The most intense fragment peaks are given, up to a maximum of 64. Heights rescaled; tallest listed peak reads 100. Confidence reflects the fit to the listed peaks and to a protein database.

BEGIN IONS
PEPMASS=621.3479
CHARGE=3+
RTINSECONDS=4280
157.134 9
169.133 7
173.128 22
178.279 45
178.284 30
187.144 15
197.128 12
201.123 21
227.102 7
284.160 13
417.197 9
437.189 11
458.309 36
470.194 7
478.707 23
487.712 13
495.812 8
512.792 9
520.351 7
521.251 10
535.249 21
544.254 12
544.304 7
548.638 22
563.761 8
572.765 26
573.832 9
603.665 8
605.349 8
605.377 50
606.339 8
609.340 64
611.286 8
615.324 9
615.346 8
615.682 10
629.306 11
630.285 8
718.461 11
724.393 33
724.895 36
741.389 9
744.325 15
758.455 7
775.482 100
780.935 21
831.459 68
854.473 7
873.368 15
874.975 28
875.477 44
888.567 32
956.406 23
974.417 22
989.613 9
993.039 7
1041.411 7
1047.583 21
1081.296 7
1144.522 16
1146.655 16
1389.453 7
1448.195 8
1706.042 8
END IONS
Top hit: LSTLDSVVSTTTHFILK
Assignment confidence: near certain, 99%
Alternative assignments: n/a
Mods: none | Elemental formula: C84H140N20O27 | Theoretical neutral mass: 1861.0197 Da | Mass error: +1.2 ppm | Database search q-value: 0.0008 | Stretches of unproven order: D5-V7, S9-T11, T12-H13, I15-K17
Annotated peaks:
a(2)	173.128
y(3)^2+	187.144
b(2)	201.123
b(3)-H2O	284.160
int. STLD	417.197
y(4)	520.351
y(10)^2+	573.832
prec-H2O^3+	615.346
prec-H2O^3+ M+1	615.682
y(13)^2+	724.393
y(13)^2+ M+1	724.895
y(6)	758.455
y(14)^2+	780.935
y(15)^2+	831.459
y(16)^2+	874.975
y(16)^2+ M+1	875.477
y(9)	1047.583
y(10)	1146.655

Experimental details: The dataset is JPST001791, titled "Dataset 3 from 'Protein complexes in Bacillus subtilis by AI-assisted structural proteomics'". Species: Bacillus subtilis subsp. subtilis str. 168. Conditions of this sample: strain: 168; material: cells, soluble proteome; treatment: in-cell crosslinking with DSSO; extract: crosslinked peptides enriched by cation exchange and size exclusion chromatography. The digest was prepared with trypsin. The experiment used Orbitrap Fusion Lumos as its mass spectrometer.